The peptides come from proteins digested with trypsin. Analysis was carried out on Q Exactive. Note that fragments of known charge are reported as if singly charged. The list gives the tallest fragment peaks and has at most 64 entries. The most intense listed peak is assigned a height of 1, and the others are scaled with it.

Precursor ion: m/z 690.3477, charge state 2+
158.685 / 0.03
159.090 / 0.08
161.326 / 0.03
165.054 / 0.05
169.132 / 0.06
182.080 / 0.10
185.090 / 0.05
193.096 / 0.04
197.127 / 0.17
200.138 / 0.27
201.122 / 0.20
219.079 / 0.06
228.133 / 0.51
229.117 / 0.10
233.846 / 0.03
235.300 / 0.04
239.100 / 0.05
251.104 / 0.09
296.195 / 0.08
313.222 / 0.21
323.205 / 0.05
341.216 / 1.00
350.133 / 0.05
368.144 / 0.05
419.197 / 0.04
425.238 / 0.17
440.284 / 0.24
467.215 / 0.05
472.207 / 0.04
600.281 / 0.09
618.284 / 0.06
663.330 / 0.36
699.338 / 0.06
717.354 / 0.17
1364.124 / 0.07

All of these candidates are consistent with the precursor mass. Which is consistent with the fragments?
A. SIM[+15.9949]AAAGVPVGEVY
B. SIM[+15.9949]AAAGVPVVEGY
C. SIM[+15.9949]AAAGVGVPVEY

B; SIM[+15.9949]AAAGVPVVEGY. b and y ion matches: 7 for A, 9 for B and 6 for C.

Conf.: 0.99
Fragment assignments: 182.080 is y1; 239.100 is y2; 368.144 is y3; 467.215 is y4; 663.330 is y6; 201.122 is b2; 419.197 is b4; 618.284 is b7; 717.354 is b8; 350.133 is y3-H2O; 600.281 is b7-H2O; 699.338 is b8-H2O; 228.133 is int AGV; 296.195 is int VPV; 425.238 is int PVVE